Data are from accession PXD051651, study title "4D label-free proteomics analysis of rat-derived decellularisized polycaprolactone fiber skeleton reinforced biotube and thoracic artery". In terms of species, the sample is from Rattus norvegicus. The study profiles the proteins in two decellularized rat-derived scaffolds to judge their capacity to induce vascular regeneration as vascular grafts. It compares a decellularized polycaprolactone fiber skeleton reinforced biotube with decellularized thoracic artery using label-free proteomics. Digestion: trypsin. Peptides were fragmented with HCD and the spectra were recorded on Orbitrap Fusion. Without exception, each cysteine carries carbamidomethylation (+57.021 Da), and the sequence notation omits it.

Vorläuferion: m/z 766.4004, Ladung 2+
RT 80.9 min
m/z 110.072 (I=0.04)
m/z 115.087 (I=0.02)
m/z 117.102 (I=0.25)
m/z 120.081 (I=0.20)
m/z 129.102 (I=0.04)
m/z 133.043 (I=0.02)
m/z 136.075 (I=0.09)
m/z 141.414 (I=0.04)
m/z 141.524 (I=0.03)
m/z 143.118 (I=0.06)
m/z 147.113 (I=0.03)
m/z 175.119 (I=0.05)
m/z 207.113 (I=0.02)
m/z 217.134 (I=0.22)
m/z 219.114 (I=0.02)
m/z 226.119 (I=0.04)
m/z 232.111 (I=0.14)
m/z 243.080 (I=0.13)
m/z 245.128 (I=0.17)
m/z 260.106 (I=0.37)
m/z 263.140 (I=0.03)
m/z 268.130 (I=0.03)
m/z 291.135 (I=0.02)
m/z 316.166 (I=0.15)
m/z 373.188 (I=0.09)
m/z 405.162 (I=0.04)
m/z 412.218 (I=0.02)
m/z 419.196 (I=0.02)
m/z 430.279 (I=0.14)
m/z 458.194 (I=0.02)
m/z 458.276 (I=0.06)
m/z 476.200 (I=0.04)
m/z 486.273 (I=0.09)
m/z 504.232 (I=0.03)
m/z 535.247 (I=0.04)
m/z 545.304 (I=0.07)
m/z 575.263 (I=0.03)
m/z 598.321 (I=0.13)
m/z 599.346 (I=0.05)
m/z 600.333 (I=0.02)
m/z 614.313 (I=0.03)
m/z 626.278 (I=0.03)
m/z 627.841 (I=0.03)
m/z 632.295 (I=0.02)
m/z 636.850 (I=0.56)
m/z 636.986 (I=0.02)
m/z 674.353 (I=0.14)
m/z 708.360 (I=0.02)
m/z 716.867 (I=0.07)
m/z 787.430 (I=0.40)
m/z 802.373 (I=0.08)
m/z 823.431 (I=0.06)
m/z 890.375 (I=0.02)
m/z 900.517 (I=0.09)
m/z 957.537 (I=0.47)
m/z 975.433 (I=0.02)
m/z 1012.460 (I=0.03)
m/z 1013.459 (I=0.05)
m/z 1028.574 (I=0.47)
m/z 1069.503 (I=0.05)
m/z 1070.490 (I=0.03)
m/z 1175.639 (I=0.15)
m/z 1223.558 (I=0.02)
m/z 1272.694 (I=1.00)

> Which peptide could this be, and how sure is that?
VCPFAGILEN(+0.98)GVVR
Match probability: 99%

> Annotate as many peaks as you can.
175.119 y1+, 430.279 y4+, 545.304 y5+, 674.353 y6+, 787.430 y7+, 900.517 y8+, 957.537 y9+, 1028.574 y10+, 1175.639 y11+, 1272.694 y12+, 636.850 y12++, 716.867 y13++, 260.106 b2+, 504.232 b4+, 575.263 b5+, 627.841 y12-H2O++, 708.360 y13-NH3++, 232.111 a2+, 217.134 PF-CO internal, 219.114 FA internal, 245.128 PF internal, 316.166 PFA internal, 373.188 PFAG internal, 405.162 CPF internal, 476.200 CPFA internal, 486.273 PFAGI internal, 120.081 immonium F, 133.043 immonium C(cam)

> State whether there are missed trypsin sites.
None were missed.

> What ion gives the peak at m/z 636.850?
The ion y12++ gives the peak at m/z 636.850; it corresponds to the last 12 residues (PFAGILENGVVR), charge 2+.